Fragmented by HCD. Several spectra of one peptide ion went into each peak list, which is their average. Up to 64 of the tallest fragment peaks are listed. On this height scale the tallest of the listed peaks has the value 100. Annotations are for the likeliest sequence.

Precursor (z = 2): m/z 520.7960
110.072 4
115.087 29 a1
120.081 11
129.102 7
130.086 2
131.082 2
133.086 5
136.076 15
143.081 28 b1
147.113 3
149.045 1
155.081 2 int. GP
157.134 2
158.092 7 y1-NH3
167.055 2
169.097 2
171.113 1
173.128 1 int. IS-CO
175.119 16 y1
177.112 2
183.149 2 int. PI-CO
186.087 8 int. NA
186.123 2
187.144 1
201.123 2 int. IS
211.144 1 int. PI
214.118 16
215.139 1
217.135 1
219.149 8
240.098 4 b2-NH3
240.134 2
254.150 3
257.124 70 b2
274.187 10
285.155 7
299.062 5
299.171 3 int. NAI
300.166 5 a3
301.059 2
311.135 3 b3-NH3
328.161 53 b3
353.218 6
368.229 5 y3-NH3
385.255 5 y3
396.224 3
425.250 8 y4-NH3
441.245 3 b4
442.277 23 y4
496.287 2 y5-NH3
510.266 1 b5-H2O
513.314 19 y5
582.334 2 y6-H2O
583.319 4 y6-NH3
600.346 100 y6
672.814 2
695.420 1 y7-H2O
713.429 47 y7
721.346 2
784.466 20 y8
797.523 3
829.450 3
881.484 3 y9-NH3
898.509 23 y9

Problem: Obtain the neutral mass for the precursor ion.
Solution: M = (m/z − 1.00728) × 2 = 1039.577 Da.

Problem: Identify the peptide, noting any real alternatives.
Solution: [+43.0058]-VNAISAGPIR [firm]

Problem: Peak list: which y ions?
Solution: y1, y3, y4, y5, y6, y7, y8 and y9.

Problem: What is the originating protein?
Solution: Enoyl-[acyl-carrier-protein] reductase [NADH] FabI (fabI, P0AEK4), residues 184 to 193.

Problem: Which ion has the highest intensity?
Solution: Peak at m/z 600.346, assigned y6: the last 6 residues (SAGPIR), charge 1+.